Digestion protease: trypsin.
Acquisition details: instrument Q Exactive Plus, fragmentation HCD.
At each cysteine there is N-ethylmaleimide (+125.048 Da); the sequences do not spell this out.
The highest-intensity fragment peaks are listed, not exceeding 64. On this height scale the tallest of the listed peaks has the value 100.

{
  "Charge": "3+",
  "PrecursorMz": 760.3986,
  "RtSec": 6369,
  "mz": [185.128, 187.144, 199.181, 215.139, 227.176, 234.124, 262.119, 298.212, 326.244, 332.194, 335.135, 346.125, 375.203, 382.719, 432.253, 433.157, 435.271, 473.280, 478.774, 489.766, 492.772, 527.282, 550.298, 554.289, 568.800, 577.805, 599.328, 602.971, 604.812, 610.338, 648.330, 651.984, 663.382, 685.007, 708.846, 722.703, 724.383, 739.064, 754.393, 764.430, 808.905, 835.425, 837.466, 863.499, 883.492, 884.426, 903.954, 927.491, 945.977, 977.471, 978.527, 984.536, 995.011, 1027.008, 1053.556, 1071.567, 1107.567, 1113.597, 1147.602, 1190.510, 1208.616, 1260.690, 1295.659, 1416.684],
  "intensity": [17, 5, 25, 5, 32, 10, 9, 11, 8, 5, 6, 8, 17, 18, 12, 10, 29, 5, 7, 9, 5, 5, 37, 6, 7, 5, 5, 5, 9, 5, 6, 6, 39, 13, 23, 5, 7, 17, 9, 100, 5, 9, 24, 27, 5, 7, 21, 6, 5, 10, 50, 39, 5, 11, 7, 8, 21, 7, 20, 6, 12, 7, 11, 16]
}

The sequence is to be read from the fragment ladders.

With a charge of 3+, the precursor at m/z 760.3986 amounts to 2278.174 Da as a neutral molecule.

y series, read from the C-terminus, starting from water plus a proton (19.018):
y1 185.128: +166.110 = R(+10.01)
y2 298.212: +113.084 = L/I
y3 435.271: +137.059 = H
y4 550.298: +115.027 = D
y5 663.382: +113.084 = L/I
y6 764.430: +101.048 = T
y7 863.499: +99.069 = V
y8 978.527: +115.028 = D
y9 1107.567: +129.040 = E
y10 1208.616: +101.049 = T
y11 1295.659: +87.043 = S
What is left from the last y ion to MH+: 983.52 = a gap of unknown composition

We read the b series from the N-terminus, starting from a proton (1.007):
b2 227.176: +226.169 = a mass that would fit L/I + L/I
b3 326.244: +99.068 = V
b4 473.280: +147.036 = M(+15.99)
b5 610.338: +137.058 = H
b? 724.383: +114.045 = a mass that would fit N, or G + G
b? 837.466: +113.083 = L/I
b? 984.536: +147.070 = F
b? 1071.567: +87.031 = S
b? 1416.684: +345.117 = a gap of unknown composition

These singly charged ions give only part of the sequence: <226.169>VM(+15.99)H<114.045>LFSTEDVTLDHLR(+10.01). I and L are not distinguished.

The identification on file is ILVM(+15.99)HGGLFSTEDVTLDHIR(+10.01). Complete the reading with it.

Gap 226.169 -> IL (226.168)
Gap 114.045 -> GG (114.043)
Peptide mass: 2278.166 Da (calculated).

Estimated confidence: firm, 99%
Fragment assignments: 185.128 = y1, 187.144 = internal TL-CO, 199.181 = a2, 215.139 = internal TL, 227.176 = b2, 298.212 = y2, 326.244 = b3, 332.194 = y5++, 346.125 = internal TED, 375.203 = internal GGLF, 382.719 = y6++, 432.253 = y7++, 433.157 = internal STED, 435.271 = y3, 473.280 = b4, 489.766 = y8++, 492.772 = b9++, 527.282 = b10-H2O++, 550.298 = y4, 554.289 = y9++, 577.805 = b11-H2O++, 604.812 = y10++, 610.338 = b5, 648.330 = y11++, 651.984 = y17+++, 663.382 = y5, 685.007 = y18+++, 708.846 = b13++, 722.703 = y19+++, 724.383 = b7, 739.064 = precursor-CH4SO+++, 754.393 = precursor-H2O+++, 764.430 = y6, 808.905 = b15++, 835.425 = y15++, 837.466 = b8, 863.499 = y7, 903.954 = y16++, 977.471 = y17++, 978.527 = y8, 984.536 = b9, 995.011 = y18-CH4SO++, 1027.008 = y18++, 1053.556 = b10-H2O, 1071.567 = b10, 1107.567 = y9, 1208.616 = y10, 1295.659 = y11, 1416.684 = b13